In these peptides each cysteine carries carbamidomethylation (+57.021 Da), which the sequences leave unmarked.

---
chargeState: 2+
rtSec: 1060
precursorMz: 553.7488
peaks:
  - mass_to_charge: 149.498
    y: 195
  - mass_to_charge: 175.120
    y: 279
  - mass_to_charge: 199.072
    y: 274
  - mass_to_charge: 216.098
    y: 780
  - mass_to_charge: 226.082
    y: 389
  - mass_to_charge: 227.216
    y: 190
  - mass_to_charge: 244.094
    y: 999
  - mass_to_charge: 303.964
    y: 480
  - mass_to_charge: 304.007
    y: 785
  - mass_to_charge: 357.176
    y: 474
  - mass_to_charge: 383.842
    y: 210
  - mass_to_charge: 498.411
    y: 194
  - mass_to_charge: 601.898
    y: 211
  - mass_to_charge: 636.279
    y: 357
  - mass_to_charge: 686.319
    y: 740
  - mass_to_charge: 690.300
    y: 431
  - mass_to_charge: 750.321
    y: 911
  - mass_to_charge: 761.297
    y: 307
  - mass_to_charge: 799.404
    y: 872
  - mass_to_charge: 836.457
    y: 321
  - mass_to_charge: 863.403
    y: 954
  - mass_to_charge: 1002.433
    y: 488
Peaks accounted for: 175.120 [y1]; 636.279 [y5]; 750.321 [y6]; 863.403 [y7]; 244.094 [b2]; 357.176 [b3]; 686.319 [y6-CH4SO]; 799.404 [y7-CH4SO]; 226.082 [b2-H2O]; 216.098 [a2]
Rank 1: NELNDM[+15.9949]QAR (prob. 0.99)
Calculated mass: 1105.4822 Da | Mass error: +0.7 ppm | Bond coverage: 4 of 8 | Protein match: Synaptosomal-associated protein 25-B (snap25b, Q6PC54) | Location: 9-17 | Neutral mass: 1105.483 Da

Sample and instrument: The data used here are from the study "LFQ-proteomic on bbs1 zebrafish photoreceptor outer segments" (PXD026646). This sample is of Danio rerio origin. Sample conditions: material: photoreceptor outer segments (retina); genotype: bbs1 knockout; time: adult, 5 months; extract: sucrose gradient enriched outer segments. Proteolytic enzyme: trypsin. Tandem mass spectra were obtained on Q Exactive HF by means of HCD fragmentation.